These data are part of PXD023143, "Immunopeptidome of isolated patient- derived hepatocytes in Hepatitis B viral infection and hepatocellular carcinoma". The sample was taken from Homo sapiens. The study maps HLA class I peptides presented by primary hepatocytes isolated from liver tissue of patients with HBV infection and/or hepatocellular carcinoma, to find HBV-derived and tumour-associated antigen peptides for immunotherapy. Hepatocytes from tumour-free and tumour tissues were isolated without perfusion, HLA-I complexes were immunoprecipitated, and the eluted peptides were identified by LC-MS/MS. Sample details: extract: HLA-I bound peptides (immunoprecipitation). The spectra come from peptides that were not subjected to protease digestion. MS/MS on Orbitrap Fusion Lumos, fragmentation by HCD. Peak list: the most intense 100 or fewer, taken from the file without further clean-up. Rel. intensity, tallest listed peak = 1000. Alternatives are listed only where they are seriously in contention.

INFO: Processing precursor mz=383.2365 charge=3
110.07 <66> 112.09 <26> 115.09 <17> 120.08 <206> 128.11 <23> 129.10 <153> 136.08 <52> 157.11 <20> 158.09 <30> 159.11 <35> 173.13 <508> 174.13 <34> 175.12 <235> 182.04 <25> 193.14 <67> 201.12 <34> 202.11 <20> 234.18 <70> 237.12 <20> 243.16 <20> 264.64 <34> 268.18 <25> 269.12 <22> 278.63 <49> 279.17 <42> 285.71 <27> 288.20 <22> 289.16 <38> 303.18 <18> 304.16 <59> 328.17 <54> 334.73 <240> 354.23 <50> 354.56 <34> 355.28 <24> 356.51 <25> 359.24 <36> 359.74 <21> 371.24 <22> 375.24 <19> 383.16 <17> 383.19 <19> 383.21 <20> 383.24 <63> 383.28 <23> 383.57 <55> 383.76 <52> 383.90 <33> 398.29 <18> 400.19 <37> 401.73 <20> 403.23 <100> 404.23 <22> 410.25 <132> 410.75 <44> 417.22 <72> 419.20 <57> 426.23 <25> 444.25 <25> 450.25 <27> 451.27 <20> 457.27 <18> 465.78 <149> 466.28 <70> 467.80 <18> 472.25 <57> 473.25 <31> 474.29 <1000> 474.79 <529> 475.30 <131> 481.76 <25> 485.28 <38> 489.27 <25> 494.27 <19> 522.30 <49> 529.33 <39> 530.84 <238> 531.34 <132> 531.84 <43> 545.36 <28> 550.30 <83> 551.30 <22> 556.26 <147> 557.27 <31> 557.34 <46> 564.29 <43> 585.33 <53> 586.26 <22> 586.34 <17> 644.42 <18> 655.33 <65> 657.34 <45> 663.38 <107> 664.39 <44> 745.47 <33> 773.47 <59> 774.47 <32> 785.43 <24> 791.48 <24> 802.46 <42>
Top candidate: SLKRLFVER 0.99
Chemical formula: C52H90N16O13
Monoisotopic mass: 1146.6873 Da
Precursor error: +0.3 ppm
Source protein: Brain mitochondrial carrier protein 1 (SLC25A14, O95258)
Residues: 127-135
Fragment annotation: y1+ (175.12); y2+ (304.16); y3+ (403.23); y4+ (550.30); y5+ (663.38); y6++ (410.25); y7++ (474.29); y8++ (530.84); y8+++ (354.23); b2+ (201.12); b4++ (243.16); b6+ (745.47); y1-H2O+ (157.11); y1-NH3+ (158.09); y6-NH3+ (802.46); y6-NH3++ (401.73); y7-NH3++ (465.78); a2+ (173.13); precursor+++ (383.24); LKR internal (398.29); LFVE internal (489.27); KRLF internal (545.36); immonium R-NH3 (112.09); immonium F (120.08); a2+ 13C (174.13); y8+++ 13C (354.56); precursor+++ 13C (383.57); precursor+++ 13C2 (383.90); y3+ 13C (404.23); y6++ 13C (410.75); y7-NH3++ 13C (466.28); y7++ 13C (474.79); y7++ 13C2 (475.30); y8++ 13C (531.34); y8++ 13C2 (531.84); y4+ 13C (551.30); y5+ 13C (664.39)